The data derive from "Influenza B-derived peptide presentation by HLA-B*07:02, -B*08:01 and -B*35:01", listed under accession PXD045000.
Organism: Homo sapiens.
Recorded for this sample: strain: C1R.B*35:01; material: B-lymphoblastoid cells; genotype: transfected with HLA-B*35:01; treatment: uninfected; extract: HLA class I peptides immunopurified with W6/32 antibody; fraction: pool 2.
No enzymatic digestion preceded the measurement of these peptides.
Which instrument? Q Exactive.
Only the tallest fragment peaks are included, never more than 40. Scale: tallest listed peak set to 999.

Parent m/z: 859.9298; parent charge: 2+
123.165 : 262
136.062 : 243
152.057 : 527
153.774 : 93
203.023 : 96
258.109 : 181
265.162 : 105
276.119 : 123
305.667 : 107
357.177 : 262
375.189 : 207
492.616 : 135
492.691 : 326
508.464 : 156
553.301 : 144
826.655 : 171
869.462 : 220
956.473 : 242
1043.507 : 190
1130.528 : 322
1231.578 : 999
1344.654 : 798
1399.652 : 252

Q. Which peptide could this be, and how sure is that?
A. STSVITSSSTREYTVT - 0.90

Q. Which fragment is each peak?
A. y8 956.473 | y9 1043.507 | y10 1130.528 | y11 1231.578 | y12 1344.654 | b3 276.119 | b4 375.189 | b13 1399.652 | b3-H2O 258.109 | b4-H2O 357.177

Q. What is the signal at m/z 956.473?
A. Peak m/z 956.473 -> y8: the last 8 residues (STREYTVT), charge 1+.

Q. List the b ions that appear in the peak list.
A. b3, b4 and b13.